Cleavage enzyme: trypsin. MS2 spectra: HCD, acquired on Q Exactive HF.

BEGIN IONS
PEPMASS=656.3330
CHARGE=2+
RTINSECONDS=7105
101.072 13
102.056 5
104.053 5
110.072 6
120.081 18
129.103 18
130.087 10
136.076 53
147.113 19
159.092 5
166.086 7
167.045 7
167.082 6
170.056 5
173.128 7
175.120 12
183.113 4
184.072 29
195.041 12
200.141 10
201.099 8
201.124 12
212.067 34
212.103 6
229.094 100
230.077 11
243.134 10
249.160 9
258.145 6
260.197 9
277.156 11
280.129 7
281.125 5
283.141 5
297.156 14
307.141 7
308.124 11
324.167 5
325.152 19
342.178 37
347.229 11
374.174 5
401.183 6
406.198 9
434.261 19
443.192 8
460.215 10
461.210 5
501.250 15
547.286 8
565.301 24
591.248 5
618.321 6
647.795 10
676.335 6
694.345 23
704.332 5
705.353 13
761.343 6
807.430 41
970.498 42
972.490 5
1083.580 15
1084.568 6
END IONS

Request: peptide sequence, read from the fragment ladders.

Precursor neutral mass is 1310.651 Da (m/z 656.3330, charge state 2+).

y series (read from the C-terminus; start 19.018, water plus a proton):
y1 147.113: +128.095 = K
y2 260.197: +113.084 = L/I
y3 347.229: +87.032 = S
y4 434.261: +87.032 = S
y5 565.301: +131.040 = M
y6 694.345: +129.044 = perhaps E
y7 807.430: +113.085 = L/I
y8 970.498: +163.068 = Y
y9 1083.580: +113.082 = L/I
Subtracting the last y ion from MH+: 228.08 = perhaps M + P, or N + N (order unknown)

Reading from the N-terminal end, the b series starts at a proton (1.007):
b2 229.094: +228.087 = perhaps M + P, or N + N (order unknown)
b3 342.178: +113.084 = L/I
b5 618.321: +276.143 = perhaps L/I + Y (order unknown)

What the steps support is {228.087}LYL{129.044}MSSLK; they leave the rest open. L = Leu or Ile.

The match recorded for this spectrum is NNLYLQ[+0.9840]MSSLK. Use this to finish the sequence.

228.087: NN, 228.086 by calculation
129.044: Q[+0.9840], 129.043 by calculation
Whole peptide: calculated 1310.654 Da, measured 1310.651.

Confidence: confident
Annotation: [(147.113, "y1"), (260.197, "y2"), (347.229, "y3"), (434.261, "y4"), (565.301, "y5"), (694.345, "y6"), (807.430, "y7"), (970.498, "y8"), (1083.580, "y9"), (229.094, "b2"), (342.178, "b3"), (618.321, "b5"), (129.103, "y1-H2O"), (130.087, "y1-NH3"), (547.286, "y5-H2O"), (676.335, "y6-H2O"), (212.067, "b2-NH3"), (324.167, "b3-H2O"), (325.152, "b3-NH3"), (201.099, "a2"), (173.128, "int SL-CO"), (183.113, "int SL-H2O"), (201.124, "int SL"), (243.134, "int LQ[+0.9840]"), (249.160, "int LY-CO"), (277.156, "int LY"), (374.174, "int LQ[+0.9840]M"), (406.198, "int YLQ[+0.9840]"), (461.210, "int LQ[+0.9840]MS"), (104.053, "immonium M"), (136.076, "immonium Y")]